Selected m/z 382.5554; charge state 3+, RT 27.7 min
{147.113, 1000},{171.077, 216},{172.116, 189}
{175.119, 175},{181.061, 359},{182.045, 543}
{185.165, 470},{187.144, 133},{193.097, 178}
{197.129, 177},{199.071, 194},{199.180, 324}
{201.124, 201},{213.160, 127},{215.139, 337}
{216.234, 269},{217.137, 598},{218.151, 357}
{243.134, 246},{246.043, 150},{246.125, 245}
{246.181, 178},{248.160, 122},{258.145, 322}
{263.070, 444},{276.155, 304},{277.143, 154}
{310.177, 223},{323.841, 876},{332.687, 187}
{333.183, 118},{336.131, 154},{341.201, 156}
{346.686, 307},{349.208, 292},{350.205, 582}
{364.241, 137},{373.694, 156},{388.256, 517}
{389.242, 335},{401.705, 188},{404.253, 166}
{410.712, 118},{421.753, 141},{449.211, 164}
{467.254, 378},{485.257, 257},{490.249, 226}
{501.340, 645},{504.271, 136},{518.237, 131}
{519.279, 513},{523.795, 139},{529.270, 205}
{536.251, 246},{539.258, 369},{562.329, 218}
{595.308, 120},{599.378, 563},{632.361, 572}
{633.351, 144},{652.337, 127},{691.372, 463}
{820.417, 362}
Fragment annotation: 147.113 (y1 +K) | 562.329 (y5) | 691.372 (y6 +E) | 820.417 (y7 +E) | 410.712 (y7^2) | 467.254 (y8^2 +L) | 523.795 (y9^2 +L) | 213.160 (b2 +VL) | 401.705 (y7-H2O^2) | 185.165 (a2)
Top hit: VLLEESTARK
Match probability: 99%
Modifications: none
Calculated mass: 1144.6452 Da
Precursor error: -0.7 ppm
Share of listed intensity explained: 19%
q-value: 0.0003
Source protein: Ubiquitin-like protein 4A (UBL4A, Q3SZ34)
Measured neutral mass: 1144.644 Da

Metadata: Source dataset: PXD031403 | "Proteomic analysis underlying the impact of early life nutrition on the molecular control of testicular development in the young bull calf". The biological material was derived from Bos taurus. Protein digestion was performed with trypsin. The instrument in this experiment was Q Exactive; ions were fragmented by HCD.